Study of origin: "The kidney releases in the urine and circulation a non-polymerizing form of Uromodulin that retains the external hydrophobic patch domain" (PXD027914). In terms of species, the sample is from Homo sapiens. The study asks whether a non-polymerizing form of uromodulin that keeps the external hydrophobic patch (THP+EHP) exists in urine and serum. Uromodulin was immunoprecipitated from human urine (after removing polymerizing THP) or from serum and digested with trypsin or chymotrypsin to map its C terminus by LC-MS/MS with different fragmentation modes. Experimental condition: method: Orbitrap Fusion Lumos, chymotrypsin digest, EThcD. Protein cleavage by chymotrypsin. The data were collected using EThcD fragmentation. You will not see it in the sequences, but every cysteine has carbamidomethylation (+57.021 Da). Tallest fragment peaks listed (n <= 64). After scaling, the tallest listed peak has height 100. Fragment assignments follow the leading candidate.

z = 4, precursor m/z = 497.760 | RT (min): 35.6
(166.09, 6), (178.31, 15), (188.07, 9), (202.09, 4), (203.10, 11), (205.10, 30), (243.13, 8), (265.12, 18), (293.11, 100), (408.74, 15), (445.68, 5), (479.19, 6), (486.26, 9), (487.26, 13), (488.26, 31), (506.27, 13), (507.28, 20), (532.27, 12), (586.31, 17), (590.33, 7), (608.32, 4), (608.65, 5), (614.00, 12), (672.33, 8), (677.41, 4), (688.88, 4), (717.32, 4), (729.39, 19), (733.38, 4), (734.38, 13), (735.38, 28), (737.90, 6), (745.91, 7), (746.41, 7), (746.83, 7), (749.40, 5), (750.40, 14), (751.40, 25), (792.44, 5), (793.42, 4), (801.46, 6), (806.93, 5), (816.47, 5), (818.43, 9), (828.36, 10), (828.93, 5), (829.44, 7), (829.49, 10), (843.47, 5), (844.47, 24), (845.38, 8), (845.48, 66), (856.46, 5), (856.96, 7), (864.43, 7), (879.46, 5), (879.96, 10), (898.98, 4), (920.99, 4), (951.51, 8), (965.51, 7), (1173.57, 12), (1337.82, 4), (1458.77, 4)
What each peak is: 166.09 -> y1 | 818.43 -> z7 | 1173.57 -> z10 | 729.39 -> z12²⁺ | 793.42 -> z13²⁺ | 828.93 -> z14²⁺ | 879.46 -> z15²⁺ | 608.32 -> b16³⁺ | 532.27 -> c5 | 816.47 -> c7 | 408.74 -> c7²⁺ | 586.31 -> c10²⁺ | 672.33 -> c12²⁺ | 806.93 -> c14²⁺ | 856.46 -> c15²⁺ | 614.00 -> c16³⁺ | 1458.77 -> z12+H | 608.65 -> b16³⁺ M+1 | 829.44 -> z14²⁺ M+1 | 856.96 -> c15²⁺ M+1 | 879.96 -> z15²⁺ M+1
ID: VDTAQRKEPEDGRLVQF
Conf.: secure
Other possibilities: none in contention
Share of listed intensity explained: 23%
Bond coverage: 10 of 16
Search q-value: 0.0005
From protein: Bleomycin hydrolase (BLMH, Q13867)
Protein's organism: Homo sapiens
Measured neutral mass: 1987.011 Da